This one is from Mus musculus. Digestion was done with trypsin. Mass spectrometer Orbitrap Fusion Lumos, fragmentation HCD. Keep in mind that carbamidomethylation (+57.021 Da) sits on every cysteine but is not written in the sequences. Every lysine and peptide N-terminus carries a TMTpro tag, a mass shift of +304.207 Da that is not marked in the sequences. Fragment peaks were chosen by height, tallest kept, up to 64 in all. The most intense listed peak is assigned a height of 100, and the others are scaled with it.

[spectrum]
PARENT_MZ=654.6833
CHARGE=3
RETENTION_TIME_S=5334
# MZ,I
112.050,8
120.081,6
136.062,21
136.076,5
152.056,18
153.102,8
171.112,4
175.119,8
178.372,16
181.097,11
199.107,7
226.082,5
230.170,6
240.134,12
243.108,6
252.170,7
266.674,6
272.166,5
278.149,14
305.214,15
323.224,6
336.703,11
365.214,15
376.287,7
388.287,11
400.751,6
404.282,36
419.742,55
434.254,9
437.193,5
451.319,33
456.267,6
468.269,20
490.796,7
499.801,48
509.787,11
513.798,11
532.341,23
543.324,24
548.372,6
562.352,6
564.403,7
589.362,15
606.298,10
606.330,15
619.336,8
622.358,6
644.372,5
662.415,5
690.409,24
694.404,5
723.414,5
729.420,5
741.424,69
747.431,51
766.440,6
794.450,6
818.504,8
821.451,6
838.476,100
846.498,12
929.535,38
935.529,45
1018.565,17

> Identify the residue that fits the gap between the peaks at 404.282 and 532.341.
Gap of 128.059 observed, consistent with residue mass 128.059 for glutamine (Q).

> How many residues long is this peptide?
16 amino acid residues.

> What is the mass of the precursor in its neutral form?
1961.028 Da, where the mass equals 3 times (m/z − 1.00728).

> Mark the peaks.
175.119: y1 +R
543.324: y5
272.166: y5^2
644.372: y6 +T
741.424: y7 +P
838.476: y8 +P
419.742: y8^2
935.529: y9 +P
468.269: y9^2
404.282: b1 +V
532.341: b2 +Q
589.362: b3 +G
690.409: b4 +T
747.431: b5 +G
846.498: b6 +V
723.414: y7-H2O
821.451: y8-NH3
1018.565: y10-H3PO4
509.787: y10-H3PO4^2
729.420: b5-H2O
929.535: b7-H3PO4
376.287: a1
662.415: a4
818.504: a6
171.112: int(LG)
181.097: int(PT-H2O)
199.107: int(PT)
305.214: tag ion

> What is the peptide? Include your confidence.
1) VQGTGVT[Phospho]PPPTPLGTR (0.99)